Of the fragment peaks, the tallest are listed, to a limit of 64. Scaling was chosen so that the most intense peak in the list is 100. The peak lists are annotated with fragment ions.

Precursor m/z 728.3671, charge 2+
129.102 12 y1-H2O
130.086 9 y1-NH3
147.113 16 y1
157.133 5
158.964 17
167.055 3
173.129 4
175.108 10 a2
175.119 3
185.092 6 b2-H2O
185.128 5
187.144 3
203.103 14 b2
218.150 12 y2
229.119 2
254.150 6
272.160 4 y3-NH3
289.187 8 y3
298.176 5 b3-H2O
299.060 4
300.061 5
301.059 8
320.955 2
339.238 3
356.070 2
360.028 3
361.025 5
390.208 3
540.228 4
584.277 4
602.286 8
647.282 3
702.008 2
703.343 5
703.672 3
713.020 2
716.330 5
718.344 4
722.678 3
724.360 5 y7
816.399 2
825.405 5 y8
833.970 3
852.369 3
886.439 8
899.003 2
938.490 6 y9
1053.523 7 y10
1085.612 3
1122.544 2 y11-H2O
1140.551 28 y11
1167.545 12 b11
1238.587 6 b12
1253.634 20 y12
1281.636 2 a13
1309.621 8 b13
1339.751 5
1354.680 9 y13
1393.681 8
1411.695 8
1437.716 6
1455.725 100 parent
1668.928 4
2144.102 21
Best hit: TTISDLTGQIDAAK plus a sodium ion in place of a proton (+21.982 Da), site not determined
How sure: 0.90
Protein match: Uncharacterized protein (NVIE_014340, A0A060HK50)
Position in protein: 164-177
Measured neutral mass: 1454.720 Da

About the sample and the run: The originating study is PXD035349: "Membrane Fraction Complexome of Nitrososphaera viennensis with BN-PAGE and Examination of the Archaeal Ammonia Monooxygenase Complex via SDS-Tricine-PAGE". Sample organism: Nitrososphaera viennensis EN76. The proteins underwent trypsin digestion. Instrument = Q Exactive HF. Charge deconvolution was applied to those fragments whose charge was readable.